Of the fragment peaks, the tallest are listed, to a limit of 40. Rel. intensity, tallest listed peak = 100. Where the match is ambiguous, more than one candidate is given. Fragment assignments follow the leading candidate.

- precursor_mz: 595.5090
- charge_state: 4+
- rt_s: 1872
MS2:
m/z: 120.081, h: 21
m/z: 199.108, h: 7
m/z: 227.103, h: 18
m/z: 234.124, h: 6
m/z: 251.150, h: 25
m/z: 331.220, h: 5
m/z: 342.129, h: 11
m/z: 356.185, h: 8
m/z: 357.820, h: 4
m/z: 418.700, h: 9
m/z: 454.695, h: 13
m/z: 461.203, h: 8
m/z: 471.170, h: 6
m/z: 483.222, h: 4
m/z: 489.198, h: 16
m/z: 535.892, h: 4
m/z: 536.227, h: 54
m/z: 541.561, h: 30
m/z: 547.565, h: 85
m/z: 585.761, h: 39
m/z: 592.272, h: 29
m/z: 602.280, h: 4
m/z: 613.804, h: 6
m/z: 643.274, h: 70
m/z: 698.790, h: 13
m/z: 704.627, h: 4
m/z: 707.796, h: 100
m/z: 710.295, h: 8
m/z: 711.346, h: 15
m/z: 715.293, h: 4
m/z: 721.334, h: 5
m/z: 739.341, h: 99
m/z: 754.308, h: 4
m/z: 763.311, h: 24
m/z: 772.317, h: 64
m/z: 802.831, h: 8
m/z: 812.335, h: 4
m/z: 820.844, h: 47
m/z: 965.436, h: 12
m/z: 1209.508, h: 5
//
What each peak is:
331.220,y2 +RR
454.695,y7^2+
536.227,y8^2+ +Y
357.820,y8^3+
585.761,y9^2+ +V
643.274,y10^2+ +D
707.796,y11^2+ +E
772.317,y12^2+ +E
820.844,y13^2+ +P
547.565,y13^3+
710.295,y17^3+
251.150,b2 +LH
592.272,b5 +PED
739.341,b6 +F
418.700,b7^2+ +P
965.436,b8 +E
483.222,b8^2+
1209.508,b10 +ED
698.790,y11-H2O^2+
763.311,y12-H2O^2+
812.335,y13-NH3^2+
721.334,b6-H2O
711.346,a6
199.108,int(PE-CO)
227.103,int(PE)
342.129,int(PED)
471.170,int(PEED)
489.198,int(PEDF)
715.293,int(PEDFPE)
120.081,F immonium
Best candidate: LHPEDFPEEDVYC(+57.02)C(+57.02)GAERR (99%)
Modifications: carbamidomethylation on C13 and carbamidomethylation on C14; Molecular formula: C100H147N29O35S2; Mass error: +0.6 ppm; Stretches of unproven order: L1-H2, P3-D5, C13-E17

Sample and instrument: Sample details: run type: standard. Fragmentation was carried out by HCD. No biological sample was used; the peptides were synthesised.